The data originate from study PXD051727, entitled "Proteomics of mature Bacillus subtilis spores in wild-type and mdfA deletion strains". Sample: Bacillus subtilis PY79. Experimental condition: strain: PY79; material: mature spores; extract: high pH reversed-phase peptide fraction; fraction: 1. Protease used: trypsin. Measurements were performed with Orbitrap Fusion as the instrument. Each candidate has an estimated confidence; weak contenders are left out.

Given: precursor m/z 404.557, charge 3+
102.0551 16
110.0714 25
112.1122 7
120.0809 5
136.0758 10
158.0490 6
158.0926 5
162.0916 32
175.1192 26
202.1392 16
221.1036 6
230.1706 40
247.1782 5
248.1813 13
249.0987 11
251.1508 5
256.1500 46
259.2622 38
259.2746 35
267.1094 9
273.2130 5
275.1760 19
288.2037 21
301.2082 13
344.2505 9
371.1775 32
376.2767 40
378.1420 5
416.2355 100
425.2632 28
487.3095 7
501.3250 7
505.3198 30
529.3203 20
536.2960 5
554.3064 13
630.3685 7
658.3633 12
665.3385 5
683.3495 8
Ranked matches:
- [TMT6plex]-ADLEEHLR (prob. 99%)
Monoisotopic mass: 1210.6509 Da | Cleavages seen: 7 of 7 | Source protein: Threonine--tRNA ligase 1 (thrS, P18255) | Protein positions: 229-236 | Taxon: Bacillus subtilis | Precursor neutral mass: 1210.649 Da | Stretches of unproven order: none
Labelled peaks:
175.1192 → y1
288.2037 → y2
425.2632 → y3
554.3064 → y4
683.3495 → y5
301.2082 → b1
416.2355 → b2
529.3203 → b3
658.3633 → b4
158.0926 → y1-NH3
536.2960 → y4-H2O
665.3385 → y5-H2O
273.2130 → a1
501.3250 → a3
630.3685 → a4
102.0551 → E immonium
110.0714 → H immonium
230.1706 → tag ion